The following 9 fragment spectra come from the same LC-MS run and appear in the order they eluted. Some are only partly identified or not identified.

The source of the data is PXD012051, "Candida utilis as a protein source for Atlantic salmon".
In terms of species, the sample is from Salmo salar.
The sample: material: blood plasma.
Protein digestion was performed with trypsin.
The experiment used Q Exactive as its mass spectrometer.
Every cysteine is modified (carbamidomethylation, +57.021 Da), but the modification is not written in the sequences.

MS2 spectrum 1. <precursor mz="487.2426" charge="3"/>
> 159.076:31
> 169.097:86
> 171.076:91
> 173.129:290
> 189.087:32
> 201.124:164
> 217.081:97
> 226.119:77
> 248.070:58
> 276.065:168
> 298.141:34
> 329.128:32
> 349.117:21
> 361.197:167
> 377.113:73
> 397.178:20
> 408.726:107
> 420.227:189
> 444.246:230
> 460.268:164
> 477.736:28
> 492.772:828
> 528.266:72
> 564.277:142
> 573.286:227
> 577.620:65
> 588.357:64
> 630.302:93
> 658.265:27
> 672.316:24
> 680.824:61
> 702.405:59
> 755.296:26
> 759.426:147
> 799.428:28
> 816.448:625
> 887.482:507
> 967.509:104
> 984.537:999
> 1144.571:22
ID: VTDCPAGGNKVWR [very high, 99%]
Modifications: only the fixed ones; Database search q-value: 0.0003; Taxon: Salmo salar; Measured neutral mass: 1458.706 Da
Ions assigned: 169.097 is internal PA, 173.129 is a2, 189.087 is internal TD-CO, 201.124 is b2, 217.081 is internal TD, 226.119 is internal PAG, 248.070 is internal DC-CO, 276.065 is internal DC, 298.141 is b3-H2O, 329.128 is internal CPA, 361.197 is y2, 377.113 is internal TDC, 408.726 is y7++, 444.246 is y8++, 460.268 is y3, 492.772 is y9++, 564.277 is y10-NH3++, 588.357 is y4, 630.302 is y11++, 672.316 is y12-NH3++, 680.824 is y12++, 702.405 is y5, 759.426 is y6, 799.428 is y7-NH3, 816.448 is y7, 887.482 is y8, 967.509 is y9-NH3, 984.537 is y9, 1144.571 is y10

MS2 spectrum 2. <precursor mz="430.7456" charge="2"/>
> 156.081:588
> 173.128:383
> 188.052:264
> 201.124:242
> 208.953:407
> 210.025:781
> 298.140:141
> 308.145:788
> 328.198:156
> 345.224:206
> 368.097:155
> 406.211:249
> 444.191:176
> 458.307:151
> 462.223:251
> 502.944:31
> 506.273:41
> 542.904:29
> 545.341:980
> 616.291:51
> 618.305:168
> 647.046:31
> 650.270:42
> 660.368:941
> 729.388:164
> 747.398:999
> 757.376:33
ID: LSDSLLGR [very high, 99%]
Modifications: none; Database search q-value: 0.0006; Measured neutral mass: 859.477 Da
Ions assigned: 173.128 is a2, 201.124 is b2, 298.140 is b3-H2O, 328.198 is y3-NH3, 345.224 is y3, 458.307 is y4, 545.341 is y5, 660.368 is y6, 729.388 is y7-H2O, 747.398 is y7

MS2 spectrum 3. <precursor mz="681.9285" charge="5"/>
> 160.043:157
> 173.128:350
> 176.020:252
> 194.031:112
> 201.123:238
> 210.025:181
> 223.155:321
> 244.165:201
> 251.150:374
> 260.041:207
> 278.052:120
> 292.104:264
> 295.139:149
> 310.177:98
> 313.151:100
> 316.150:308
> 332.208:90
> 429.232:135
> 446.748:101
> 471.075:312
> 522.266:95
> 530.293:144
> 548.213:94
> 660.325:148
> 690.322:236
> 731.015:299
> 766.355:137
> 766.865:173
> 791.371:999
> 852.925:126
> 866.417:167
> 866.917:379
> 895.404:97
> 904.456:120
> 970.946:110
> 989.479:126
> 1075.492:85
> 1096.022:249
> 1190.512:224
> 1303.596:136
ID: HIVGDKEIICDSSLHWSPDPNTITCSQAPK [high, 90%]
Modifications: only the fixed ones; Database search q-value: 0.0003; Taxon: Salmo salar; Measured neutral mass: 3404.606 Da
Ions assigned: 223.155 is a2, 244.165 is y2, 251.150 is b2, 295.139 is internal PNT-H2O, 313.151 is internal PNT, 332.208 is b3-H2O, 446.748 is b8++, 522.266 is b5, 530.293 is y5, 690.322 is y6, 791.371 is y7, 852.925 is b15++, 904.456 is y8, 989.479 is b17++

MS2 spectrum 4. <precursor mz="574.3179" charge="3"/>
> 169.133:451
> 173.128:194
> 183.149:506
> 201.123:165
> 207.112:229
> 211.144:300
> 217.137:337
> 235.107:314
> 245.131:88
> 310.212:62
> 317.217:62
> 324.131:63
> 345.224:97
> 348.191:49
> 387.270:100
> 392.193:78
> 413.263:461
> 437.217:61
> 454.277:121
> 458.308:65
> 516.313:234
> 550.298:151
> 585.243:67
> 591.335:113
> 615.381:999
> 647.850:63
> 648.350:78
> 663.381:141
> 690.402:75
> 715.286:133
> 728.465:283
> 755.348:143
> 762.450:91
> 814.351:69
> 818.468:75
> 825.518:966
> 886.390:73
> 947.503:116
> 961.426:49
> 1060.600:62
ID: EALISFLEQVHHGIK [high, 90%]
Modifications: none; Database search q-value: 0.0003; Measured neutral mass: 1719.932 Da
Ions assigned: 317.217 is y3, 454.277 is y4, 591.335 is y5, 647.850 is y11++, 648.350 is y11++ iso1, 690.402 is y6, 818.468 is y7, 947.503 is y8, 1060.600 is y9

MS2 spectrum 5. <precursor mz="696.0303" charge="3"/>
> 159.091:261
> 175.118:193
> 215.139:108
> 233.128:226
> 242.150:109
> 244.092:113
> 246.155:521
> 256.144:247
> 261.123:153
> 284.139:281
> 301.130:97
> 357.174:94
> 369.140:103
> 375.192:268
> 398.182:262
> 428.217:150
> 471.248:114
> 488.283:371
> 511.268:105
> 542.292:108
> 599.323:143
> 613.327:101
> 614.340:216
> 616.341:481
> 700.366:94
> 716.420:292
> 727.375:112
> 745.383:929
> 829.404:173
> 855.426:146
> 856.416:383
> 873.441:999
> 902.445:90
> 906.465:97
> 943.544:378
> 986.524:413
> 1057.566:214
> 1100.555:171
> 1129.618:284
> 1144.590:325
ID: GKNEIASEISALQEQLEAR [very high, 99%]
Modifications: none; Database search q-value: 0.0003; Taxon: Salmo salar; Measured neutral mass: 2085.069 Da
Ions assigned: 175.118 is y1, 242.150 is internal LQ, 244.092 is internal NE, 246.155 is y2, 357.174 is internal NEI, 428.217 is y7-H2O++, 488.283 is y4, 542.292 is b5, 613.327 is b6, 616.341 is y5, 700.366 is b7, 727.375 is y6-H2O, 745.383 is y6, 829.404 is b8, 855.426 is y7-H2O, 856.416 is y7-NH3, 873.441 is y7, 986.524 is y8, 1057.566 is y9, 1100.555 is b11, 1144.590 is y10

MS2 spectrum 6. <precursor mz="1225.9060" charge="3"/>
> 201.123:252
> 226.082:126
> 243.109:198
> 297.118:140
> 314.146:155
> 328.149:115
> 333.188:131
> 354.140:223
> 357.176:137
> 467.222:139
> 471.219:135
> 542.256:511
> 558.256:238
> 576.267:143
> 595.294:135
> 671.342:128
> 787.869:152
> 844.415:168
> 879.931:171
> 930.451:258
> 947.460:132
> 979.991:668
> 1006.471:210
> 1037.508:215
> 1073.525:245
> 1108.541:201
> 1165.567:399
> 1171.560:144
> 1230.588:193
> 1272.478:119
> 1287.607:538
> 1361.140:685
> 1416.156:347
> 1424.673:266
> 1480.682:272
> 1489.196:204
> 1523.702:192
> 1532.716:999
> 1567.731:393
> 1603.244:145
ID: DIQNAASQQFNENAADVTALQEQLEAREEESAR [high, 90%]
Modifications: none; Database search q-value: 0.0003; Taxon: Salmo salar; Measured neutral mass: 3674.696 Da
Ions assigned: 201.123 is a2, 243.109 is internal QN, 314.146 is internal QNA, 333.188 is y3, 357.176 is b3, 471.219 is b4, 542.256 is b5, 595.294 is y10++, 787.869 is y13++, 844.415 is y14++, 879.931 is y15++, 930.451 is y16++, 947.460 is y8, 979.991 is y17++, 1037.508 is y18++, 1108.541 is y20++, 1165.567 is y21++, 1171.560 is y10-H2O, 1416.156 is y25-NH3++, 1424.673 is y25++, 1523.702 is y27-NH3++, 1567.731 is y28++, 1603.244 is y29++

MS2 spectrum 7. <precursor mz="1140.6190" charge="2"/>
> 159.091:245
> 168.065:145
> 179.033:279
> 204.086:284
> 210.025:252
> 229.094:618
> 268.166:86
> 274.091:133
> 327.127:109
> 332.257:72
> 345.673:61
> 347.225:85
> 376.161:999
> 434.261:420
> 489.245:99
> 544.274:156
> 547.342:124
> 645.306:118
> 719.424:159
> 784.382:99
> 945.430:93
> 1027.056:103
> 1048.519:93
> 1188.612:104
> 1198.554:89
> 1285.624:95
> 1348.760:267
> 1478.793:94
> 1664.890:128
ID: NNFLKDSITTWQITAISLSK [high, 90%]
Modifications: none; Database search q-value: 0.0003; Measured neutral mass: 2279.223 Da
Ions assigned: 159.091 is imm(W), 229.094 is b2, 347.225 is y3, 376.161 is b3, 434.261 is y4, 489.245 is b4, 547.342 is y5, 719.424 is y7, 1348.760 is y12

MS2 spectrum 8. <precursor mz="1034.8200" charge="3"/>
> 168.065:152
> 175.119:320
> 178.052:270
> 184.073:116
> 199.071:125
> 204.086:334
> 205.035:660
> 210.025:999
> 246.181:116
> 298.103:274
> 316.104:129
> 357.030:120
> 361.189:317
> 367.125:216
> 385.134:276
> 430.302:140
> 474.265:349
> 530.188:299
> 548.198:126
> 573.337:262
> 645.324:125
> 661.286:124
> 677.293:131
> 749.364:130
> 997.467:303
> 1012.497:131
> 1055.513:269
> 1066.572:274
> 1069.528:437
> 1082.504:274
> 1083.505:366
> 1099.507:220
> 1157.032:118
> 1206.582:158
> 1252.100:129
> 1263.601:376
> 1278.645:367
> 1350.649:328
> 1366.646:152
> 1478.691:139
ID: EGESYLLIGDTADLM[+15.9949]QSGHGFEYVLGER [high, 90%]
Modifications: oxidation on M15; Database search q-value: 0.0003; Taxon: Salmo salar; Measured neutral mass: 3101.438 Da
Ions assigned: 175.119 is y1, 298.103 is b3-H2O, 361.189 is y3, 385.134 is b4-H2O, 474.265 is y4, 548.198 is b5-H2O, 573.337 is y5, 661.286 is b6-H2O, 1012.497 is y8, 1069.528 is y9, 1099.507 is y20++, 1206.582 is y10, 1263.601 is y11, 1350.649 is y12, 1478.691 is y13

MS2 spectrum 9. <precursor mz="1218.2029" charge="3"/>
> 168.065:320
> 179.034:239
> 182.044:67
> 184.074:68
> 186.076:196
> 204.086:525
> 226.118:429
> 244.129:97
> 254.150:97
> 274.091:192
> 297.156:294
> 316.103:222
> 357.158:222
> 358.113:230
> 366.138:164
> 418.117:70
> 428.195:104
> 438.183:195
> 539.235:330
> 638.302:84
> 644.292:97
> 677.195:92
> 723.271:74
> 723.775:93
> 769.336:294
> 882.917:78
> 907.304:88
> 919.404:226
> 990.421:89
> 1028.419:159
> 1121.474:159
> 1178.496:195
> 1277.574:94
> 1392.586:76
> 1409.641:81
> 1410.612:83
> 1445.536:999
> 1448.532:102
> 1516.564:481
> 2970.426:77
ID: MPQASFQEMGGM[+15.9949]VDKIVATVAPCCSGDMVTCMK [low, 55%]; else MPQASFQEM[+15.9949]GGMVDKIVATVAPCCSGDMVTCMK [very low, 35%]
Taxon: Salmo salar; Measured neutral mass: 3651.587 Da
Ions assigned under the best match: 226.118 is internal PQ, 244.129 is internal DK, 297.156 is internal PQA, 357.158 is b3, 428.195 is b4, 438.183 is y3, 539.235 is y4, 638.302 is y5, 644.292 is b6-H2O, 723.271 is y12++, 723.775 is y12++ iso1, 769.336 is y6, 919.404 is b8, 1028.419 is y9, 1392.586 is b13-H2O, 1445.536 is y12, 1516.564 is y13